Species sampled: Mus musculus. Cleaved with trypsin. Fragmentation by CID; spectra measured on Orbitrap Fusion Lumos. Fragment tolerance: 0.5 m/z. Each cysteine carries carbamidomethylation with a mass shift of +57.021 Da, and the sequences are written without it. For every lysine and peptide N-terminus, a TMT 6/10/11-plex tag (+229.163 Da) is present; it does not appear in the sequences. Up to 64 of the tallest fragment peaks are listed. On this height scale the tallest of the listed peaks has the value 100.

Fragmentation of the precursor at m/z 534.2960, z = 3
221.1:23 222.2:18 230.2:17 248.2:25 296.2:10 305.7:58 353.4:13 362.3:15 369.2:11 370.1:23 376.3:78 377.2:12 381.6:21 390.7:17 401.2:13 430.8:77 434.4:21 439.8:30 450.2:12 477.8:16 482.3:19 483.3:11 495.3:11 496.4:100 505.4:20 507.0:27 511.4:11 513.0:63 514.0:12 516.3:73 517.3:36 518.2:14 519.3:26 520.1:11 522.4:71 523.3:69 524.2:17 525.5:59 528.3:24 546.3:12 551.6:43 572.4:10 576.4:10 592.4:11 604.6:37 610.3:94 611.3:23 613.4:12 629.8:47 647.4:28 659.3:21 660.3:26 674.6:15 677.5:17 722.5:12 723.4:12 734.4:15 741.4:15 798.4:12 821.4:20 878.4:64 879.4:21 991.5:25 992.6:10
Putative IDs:
  AQFASSGLSM(+15.99)K, 99%
PTMs: oxidation on M10
Formula: C64[13C]8H119N15[15N]2O21S
Theoretical neutral mass: 1599.8696 Da
Share of listed intensity explained: 52%
Backbone bonds with an ion: 8 of 10
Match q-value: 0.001
Neutral mass: 1599.866 Da
Stretches of unproven order: A1-F3
Fragment assignments: 305.7 y3²⁺, 362.3 y4²⁺, 376.3 y1, 377.2 y1 M+1, 390.7 y5²⁺, 401.2 a2, 430.8 b7-H2O²⁺, 434.4 y6²⁺, 439.8 b7²⁺, 477.8 y7²⁺, 496.4 b8²⁺, 523.3 y2, 524.2 y2 M+1, 528.3 precursor-H2O³⁺, 576.4 b3, 592.4 y3-H2O, 604.6 b10-H2O²⁺, 610.3 y3, 611.3 y3 M+1, 613.4 b10²⁺, 647.4 b4, 723.4 y4, 734.4 b5, 821.4 b6, 878.4 b7, 879.4 b7 M+1, 991.5 b8, 992.6 b8 M+1